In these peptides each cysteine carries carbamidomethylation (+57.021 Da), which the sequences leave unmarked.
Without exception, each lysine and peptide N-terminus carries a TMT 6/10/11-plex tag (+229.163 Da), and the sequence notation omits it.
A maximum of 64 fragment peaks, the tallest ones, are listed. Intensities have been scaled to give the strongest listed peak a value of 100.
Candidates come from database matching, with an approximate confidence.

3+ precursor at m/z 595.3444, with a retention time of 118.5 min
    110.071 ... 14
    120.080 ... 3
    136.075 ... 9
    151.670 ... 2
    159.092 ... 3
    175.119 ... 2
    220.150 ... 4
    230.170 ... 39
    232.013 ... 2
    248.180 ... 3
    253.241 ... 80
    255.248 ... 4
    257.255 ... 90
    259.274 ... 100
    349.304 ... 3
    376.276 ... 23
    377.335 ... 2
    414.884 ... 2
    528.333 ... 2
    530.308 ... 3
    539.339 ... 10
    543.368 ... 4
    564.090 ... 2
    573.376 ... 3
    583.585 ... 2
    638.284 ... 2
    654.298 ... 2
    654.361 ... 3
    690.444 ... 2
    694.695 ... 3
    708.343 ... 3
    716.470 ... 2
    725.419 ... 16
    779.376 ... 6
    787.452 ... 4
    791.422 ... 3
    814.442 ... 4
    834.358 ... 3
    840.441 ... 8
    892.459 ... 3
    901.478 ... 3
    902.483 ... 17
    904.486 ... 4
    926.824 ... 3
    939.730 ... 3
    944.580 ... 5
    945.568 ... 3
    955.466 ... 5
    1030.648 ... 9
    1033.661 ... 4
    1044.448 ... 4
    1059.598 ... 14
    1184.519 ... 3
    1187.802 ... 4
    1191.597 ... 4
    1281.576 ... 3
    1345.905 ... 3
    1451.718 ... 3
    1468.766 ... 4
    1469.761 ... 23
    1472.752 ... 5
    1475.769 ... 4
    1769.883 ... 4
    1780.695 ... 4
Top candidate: KELDDWYK
Estimated confidence: secure
Mods: only the fixed ones
Backbone bonds with an ion: 6 of 7
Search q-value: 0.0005
Protein match: Clathrin light chain (MGAL_10B073122, A0A8B6DB95)
Residues: 135-142
Species: Mytilus galloprovincialis
Observed mass: 1783.011 Da
Fragment ions: imm(Y) (136.08); imm(W) (159.09); cleaved tag (230.17); y1 (376.28); b5(2+) (530.31); y2 (539.34); b2 (716.47); y3 (725.42); y4 (840.44); b4 (944.58); y5 (955.47); b5 (1059.60)

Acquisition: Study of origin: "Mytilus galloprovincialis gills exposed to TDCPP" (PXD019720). The sample was taken from Mytilus galloprovincialis. For digestion, trypsin was used. Instrument = LTQ Orbitrap Elite.